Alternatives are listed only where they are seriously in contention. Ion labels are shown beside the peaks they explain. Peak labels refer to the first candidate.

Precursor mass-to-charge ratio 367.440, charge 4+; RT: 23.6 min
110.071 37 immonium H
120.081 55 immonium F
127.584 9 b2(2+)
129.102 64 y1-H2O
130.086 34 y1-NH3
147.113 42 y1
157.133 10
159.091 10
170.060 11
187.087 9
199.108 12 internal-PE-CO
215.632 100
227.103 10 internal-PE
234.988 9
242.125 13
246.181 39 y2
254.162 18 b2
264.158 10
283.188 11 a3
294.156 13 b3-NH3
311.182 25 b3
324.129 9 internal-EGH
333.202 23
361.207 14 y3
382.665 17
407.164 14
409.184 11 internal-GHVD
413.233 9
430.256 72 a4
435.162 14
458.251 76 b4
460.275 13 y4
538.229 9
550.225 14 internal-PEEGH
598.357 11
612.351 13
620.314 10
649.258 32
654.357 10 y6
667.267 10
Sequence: PRGFPEEGHVDVK [99%]
Modified residues: none | Formula: C65H99N19O20 | Share of listed intensity explained: 64% | Bonds covered: 8 of 12 | Measured neutral mass: 1465.731 Da | Order not fixed by the main ion series: P1-R2, P5-E7, G8-H9

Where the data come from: The sample: run type: standard. Fragmented by HCD. Sample: chemically synthesised peptides.